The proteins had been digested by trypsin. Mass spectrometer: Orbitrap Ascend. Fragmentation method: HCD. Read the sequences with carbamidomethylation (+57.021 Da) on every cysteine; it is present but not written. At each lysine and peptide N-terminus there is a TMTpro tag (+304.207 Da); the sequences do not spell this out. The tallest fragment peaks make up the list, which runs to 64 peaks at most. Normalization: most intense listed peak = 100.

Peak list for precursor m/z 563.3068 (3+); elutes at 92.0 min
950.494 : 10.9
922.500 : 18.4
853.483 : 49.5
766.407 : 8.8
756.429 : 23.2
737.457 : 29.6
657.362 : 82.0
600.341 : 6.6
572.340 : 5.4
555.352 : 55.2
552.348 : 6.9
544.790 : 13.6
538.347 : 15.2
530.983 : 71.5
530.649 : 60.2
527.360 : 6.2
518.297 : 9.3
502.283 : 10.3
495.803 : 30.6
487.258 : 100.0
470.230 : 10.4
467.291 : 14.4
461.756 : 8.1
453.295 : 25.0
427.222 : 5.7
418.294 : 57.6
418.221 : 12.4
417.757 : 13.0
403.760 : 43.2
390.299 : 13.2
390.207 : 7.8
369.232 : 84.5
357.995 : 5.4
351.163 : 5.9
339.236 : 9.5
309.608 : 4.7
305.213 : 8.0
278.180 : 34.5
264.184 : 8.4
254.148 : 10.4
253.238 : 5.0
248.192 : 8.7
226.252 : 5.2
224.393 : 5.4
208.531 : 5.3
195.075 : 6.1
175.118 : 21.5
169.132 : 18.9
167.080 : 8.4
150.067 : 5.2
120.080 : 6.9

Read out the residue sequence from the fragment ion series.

Precursor m/z 563.3068, charge 3+, neutral mass 1686.899 Da.

Reading the y ions from the C-terminus, with water plus a proton (19.018) as the start:
y1 175.118: +156.100 = R
y? 390.207: +215.089 = a gap (could be N + T, or Q + S, in either order)
y? 487.258: +97.051 = P
y? 600.341: +113.083 = L/I
y? 657.362: +57.021 = G
y? 756.429: +99.067 = V
y? 853.483: +97.054 = P
Subtract the last y ion from the whole peptide (MH+): 834.42 = a stretch of undetermined residues

b series, read from the N-terminus, beginning at a proton (1.007):
b1 418.294: +417.287 = L/I with the terminal +304.21
b2 555.352: +137.058 = H

b 555.352 plus y 853.483 differs from the neutral mass plus two protons by 280.08 = a stretch of undetermined residues

From these steps alone: LH[gap 280.08]PVGLP[gap 215.089]R. L = Leu or Ile.

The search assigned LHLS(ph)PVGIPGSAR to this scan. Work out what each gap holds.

- LS(ph): calculated 280.082, observed 280.08
- GSA: calculated 215.091, observed 215.089
The peptide's calculated mass is 1686.914 Da.

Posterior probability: 99%
Peak annotations: y1 = 175.118, int PVG = 254.148, b2(2+) = 278.180, whole tag = 305.213, b4-H3PO4(2+) = 369.232, y4 = 390.207, a1 = 390.299, b5-H3PO4(2+) = 417.757, b4(2+) = 418.221, b1 = 418.294, y10-H3PO4(2+) = 461.756, b6-H3PO4(2+) = 467.291, y5-NH3 = 470.230, y5 = 487.258, b7-H3PO4(2+) = 495.803, y11-H3PO4(2+) = 518.297, a2 = 527.360, prec-H3PO4(3+) = 530.649, prec-H3PO4(3+) 13C = 530.983, b7(2+) = 544.790, b8-H3PO4(2+) = 552.348, b2 = 555.352, y6 = 600.341, y7 = 657.362, b4-H3PO4 = 737.457, y8 = 756.429, y9 = 853.483, y10-H3PO4 = 922.500